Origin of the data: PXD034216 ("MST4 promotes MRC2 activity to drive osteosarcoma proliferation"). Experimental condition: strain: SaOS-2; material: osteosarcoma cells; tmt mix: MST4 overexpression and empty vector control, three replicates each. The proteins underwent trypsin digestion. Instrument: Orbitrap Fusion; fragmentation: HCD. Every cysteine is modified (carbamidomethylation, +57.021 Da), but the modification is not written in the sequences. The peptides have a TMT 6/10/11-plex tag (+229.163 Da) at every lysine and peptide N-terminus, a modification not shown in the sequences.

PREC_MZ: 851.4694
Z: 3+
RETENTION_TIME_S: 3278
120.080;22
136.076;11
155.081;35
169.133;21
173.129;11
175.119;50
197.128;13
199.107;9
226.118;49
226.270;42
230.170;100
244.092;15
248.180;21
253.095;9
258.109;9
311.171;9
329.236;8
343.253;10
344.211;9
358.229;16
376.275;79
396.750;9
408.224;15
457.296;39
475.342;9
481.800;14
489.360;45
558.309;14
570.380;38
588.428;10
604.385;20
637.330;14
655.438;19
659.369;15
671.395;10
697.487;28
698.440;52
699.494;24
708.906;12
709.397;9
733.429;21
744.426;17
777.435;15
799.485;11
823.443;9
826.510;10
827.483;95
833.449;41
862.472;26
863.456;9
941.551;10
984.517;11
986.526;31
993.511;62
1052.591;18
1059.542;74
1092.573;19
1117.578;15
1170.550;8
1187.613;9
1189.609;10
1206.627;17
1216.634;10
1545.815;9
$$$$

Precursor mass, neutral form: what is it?
Result 2551.386 Da; calc: (m/z − 1.00728) × 3.

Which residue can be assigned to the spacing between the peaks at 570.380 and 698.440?
The interval measures 128.060 and matches glutamine (Q), residue mass 128.059.

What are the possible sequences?
QVIQEPQLSLQPEPVFTVDR - 99%

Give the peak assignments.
[(230.170, "whole tag"), (827.483, "b5"), (1059.542, "y9"), (698.440, "b4"), (175.119, "y1"), (833.449, "y7"), (457.296, "b2"), (570.380, "b3"), (120.080, "imm(F)"), (1052.591, "b7"), (358.229, "b1"), (408.224, "y7-H2O++"), (637.330, "y5"), (799.485, "a5"), (1187.613, "y10"), (863.456, "y15++")]

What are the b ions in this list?
b1, b2, b3, b4, b5 and b7.